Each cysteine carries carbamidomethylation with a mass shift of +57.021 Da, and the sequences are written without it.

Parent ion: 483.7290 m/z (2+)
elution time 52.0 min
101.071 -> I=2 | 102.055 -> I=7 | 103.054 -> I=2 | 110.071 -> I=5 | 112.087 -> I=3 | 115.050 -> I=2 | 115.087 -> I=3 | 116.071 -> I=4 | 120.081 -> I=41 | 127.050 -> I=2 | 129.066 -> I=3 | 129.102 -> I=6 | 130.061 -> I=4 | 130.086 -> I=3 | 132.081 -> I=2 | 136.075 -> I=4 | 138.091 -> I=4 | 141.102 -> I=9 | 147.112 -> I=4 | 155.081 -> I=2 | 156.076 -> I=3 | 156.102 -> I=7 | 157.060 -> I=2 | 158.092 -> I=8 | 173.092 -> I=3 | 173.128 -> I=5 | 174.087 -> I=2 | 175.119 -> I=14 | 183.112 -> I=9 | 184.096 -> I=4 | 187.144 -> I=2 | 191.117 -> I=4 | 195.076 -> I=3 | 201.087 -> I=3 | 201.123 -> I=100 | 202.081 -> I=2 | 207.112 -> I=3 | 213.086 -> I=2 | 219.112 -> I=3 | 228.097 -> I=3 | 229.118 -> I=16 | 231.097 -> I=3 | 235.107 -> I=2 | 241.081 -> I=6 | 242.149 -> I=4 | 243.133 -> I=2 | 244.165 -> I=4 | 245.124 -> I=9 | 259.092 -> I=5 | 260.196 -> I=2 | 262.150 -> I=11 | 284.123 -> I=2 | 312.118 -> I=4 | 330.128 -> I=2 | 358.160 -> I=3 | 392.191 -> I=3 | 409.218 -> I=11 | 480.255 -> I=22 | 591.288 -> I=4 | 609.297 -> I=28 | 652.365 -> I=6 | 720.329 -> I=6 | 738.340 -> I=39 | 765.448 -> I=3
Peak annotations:
201.123  a2
120.081  imm F
738.340  y6
609.297  y5
480.255  y4
229.118  b2
175.119  y1
409.218  y3
262.150  y2
245.124  y2-NH3
158.092  y1-NH3
102.055  imm E
720.329  y6-H2O
241.081  EE-H2O internal
259.092  EE internal
312.118  EEA-H2O internal
191.117  AF-CO internal
591.288  y5-H2O
231.097  EE-CO internal
207.112  FS-CO internal
201.087  EA internal
358.160  b3
112.087  imm R-NH3
173.092  EA-CO internal
219.112  AF internal
392.191  y3-NH3
235.107  FS internal
330.128  EEA internal
243.133  LE internal
Candidates, best first:
- DLEEAFSR [99%]
Calculated mass: 965.4454 Da; Intensity explained: 75%; Bonds covered: 6 of 7; Protein's organism: Brugia malayi; Residues the ladder does not order: D1-L2

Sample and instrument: The material is from Brugia malayi. The sample: material: microfilariae; time: microfilariae; treatment: PNGase F deglycosylation in 18O water; extract: total tryptic peptides (no enrichment). Peptides were generated by digestion with trypsin. Instrument = Q Exactive; fragmentation = HCD.